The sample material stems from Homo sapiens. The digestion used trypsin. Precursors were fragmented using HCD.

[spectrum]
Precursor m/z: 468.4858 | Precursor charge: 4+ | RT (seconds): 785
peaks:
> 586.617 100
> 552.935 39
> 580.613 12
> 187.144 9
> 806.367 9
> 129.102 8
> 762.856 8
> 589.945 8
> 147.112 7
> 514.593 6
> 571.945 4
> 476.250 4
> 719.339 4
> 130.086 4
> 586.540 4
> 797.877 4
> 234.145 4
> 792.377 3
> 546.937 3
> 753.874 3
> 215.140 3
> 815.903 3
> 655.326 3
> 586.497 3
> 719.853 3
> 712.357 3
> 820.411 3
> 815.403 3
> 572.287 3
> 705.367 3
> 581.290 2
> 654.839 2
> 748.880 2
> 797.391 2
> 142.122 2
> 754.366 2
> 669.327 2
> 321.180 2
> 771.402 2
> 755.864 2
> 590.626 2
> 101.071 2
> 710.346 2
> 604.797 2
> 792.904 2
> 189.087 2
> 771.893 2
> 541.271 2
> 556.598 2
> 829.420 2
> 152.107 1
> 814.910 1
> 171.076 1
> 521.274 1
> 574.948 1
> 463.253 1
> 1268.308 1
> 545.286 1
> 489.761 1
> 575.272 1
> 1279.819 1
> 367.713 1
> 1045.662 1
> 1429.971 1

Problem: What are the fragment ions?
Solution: 147.112 = y1 | 234.145 = y2 | 321.180 = y3 | 521.274 = y9 2+ | 476.250 = y12 3+ | 514.593 = y13 3+ | 552.935 = y14 3+ | 586.617 = y15 3+ | 215.140 = b2 | 129.102 = y1-H2O | 130.086 = y1-NH3 | 654.839 = y11-NH3 2+ | 705.367 = y12-NH3 2+ | 187.144 = a2 | 101.071 = immonium Q

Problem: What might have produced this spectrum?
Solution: LTDDTQRTRTYAQSSK - 99%

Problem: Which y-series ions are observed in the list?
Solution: y1, y2, y3, y9, y12, y13, y14 and y15.

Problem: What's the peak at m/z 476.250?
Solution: Ion: y12 3+. m/z: 476.250. Corresponds to the last 12 residues (TQRTRTYAQSSK), charge 3+.

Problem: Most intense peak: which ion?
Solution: At m/z 586.617: y15 3+, corresponding to the last 15 residues (TDDTQRTRTYAQSSK), charge 3+.

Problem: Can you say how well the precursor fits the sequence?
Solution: The deviation from the calculated m/z of 468.4868 is -2.1 ppm.